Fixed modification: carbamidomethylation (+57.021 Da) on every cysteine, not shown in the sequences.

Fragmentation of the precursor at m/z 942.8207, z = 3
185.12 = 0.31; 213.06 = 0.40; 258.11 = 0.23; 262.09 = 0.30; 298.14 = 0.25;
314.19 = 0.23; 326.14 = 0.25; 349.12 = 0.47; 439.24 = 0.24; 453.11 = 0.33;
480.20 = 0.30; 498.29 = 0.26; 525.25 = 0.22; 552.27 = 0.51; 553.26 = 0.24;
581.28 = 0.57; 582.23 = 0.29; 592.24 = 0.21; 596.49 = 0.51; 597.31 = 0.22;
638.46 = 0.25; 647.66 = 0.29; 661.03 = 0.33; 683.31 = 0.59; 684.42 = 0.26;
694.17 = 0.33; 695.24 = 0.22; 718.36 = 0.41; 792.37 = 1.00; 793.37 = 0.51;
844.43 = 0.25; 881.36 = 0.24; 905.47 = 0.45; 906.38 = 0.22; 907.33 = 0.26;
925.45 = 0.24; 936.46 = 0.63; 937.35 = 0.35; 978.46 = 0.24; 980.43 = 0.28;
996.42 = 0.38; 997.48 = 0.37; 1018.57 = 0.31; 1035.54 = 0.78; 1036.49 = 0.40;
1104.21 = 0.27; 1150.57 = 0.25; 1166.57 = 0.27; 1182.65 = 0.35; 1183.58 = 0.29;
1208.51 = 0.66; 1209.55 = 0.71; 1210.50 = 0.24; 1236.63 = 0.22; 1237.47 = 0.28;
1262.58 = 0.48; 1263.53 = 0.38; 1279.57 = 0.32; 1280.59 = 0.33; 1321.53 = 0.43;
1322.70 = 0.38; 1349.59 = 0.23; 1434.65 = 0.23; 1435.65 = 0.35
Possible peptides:
- TTIHVMPDTPDILLSR[Deamidated]VNQITMSDK (confident, 99%)
Theoretical neutral mass: 2825.4303 Da
Share of listed intensity explained: 47%
Protein: Nebulin (NEB, P20929)
Location: 1758-1782
Order not fixed by the main ion series: T1-H4, P7-T9, P10-D11, S15-R16, N18-Q19, D24-K25
Peak assignments: 262.09 y2; 349.12 y3; 480.20 y4; 581.28 y5; 694.17 y6; 936.46 y8; 1035.54 y9; 1279.57 y11; 792.37 y21 3+; 453.11 b4; 552.27 b5; 683.31 b6; 996.42 b9; 1208.51 b11; 1321.53 b12; 1434.65 b13; 718.36 b13 2+; 298.14 b3-H2O; 978.46 b9-H2O; 553.26 b5 isotope; 582.23 y5 isotope; 684.42 b6 isotope; 937.35 y8 isotope; 1036.49 y9 isotope; 1322.70 b12 isotope

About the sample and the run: The sample under study is from Homo sapiens. The sample: material: skeletal muscle biopsy; clinical group: healthy (no neuromuscular disorder); extract: whole tissue protein lysate, tryptic digest. Proteins were digested with trypsin. Acquisition details: instrument Orbitrap Fusion Lumos, fragmentation HCD. MS2 resolution: low (0.5 m/z tolerance).